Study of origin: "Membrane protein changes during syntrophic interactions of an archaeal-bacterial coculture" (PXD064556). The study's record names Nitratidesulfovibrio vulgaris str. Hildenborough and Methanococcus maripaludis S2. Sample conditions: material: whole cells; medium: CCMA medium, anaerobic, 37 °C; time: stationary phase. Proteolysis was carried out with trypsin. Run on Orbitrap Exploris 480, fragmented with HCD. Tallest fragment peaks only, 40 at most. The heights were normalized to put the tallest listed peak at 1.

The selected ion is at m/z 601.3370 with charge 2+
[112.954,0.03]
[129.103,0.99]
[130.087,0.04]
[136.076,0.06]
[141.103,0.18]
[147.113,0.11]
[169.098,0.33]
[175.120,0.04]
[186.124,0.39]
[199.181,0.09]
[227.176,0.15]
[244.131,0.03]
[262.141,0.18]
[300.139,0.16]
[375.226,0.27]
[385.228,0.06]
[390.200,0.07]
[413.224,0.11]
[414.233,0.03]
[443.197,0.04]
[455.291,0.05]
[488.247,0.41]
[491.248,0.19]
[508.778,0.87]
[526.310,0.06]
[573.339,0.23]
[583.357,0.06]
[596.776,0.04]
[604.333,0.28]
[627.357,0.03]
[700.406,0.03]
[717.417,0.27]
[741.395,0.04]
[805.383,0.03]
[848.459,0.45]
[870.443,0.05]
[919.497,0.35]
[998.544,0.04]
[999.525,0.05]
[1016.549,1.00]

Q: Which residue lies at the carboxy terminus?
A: K, lysine.

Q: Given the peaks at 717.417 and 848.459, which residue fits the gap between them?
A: Gap of 131.042 observed, consistent with residue mass 131.040 for methionine (M).

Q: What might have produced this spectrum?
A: GKPAMILTNEK - 99%

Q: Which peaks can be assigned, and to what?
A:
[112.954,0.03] [unknown]
[129.103,0.99] [y1-H2O]
[130.087,0.04] [y1-NH3]
[136.076,0.06] [unknown]
[141.103,0.18] [unknown]
[147.113,0.11] [y1]
[169.098,0.33] [b2-NH3]
[175.120,0.04] [unknown]
[186.124,0.39] [b2]
[199.181,0.09] [internal IL-CO]
[227.176,0.15] [internal IL]
[244.131,0.03] [unknown]
[262.141,0.18] [unknown]
[300.139,0.16] [internal PAM]
[375.226,0.27] [unknown]
[385.228,0.06] [unknown]
[390.200,0.07] [y3]
[413.224,0.11] [internal PAMI]
[414.233,0.03] [unknown]
[443.197,0.04] [unknown]
[455.291,0.05] [unknown]
[488.247,0.41] [unknown]
[491.248,0.19] [y4]
[508.778,0.87] [y9 2+]
[526.310,0.06] [internal PAMIL]
[573.339,0.23] [unknown]
[583.357,0.06] [unknown]
[596.776,0.04] [unknown]
[604.333,0.28] [y5]
[627.357,0.03] [internal PAMILT]
[700.406,0.03] [unknown]
[717.417,0.27] [y6]
[741.395,0.04] [unknown]
[805.383,0.03] [unknown]
[848.459,0.45] [y7]
[870.443,0.05] [unknown]
[919.497,0.35] [y8]
[998.544,0.04] [y9-H2O]
[999.525,0.05] [y9-NH3]
[1016.549,1.00] [y9]

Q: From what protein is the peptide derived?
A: Diaminopimelate decarboxylase (lysA, Q6LXZ3, Methanococcus maripaludis), residues 401 to 411.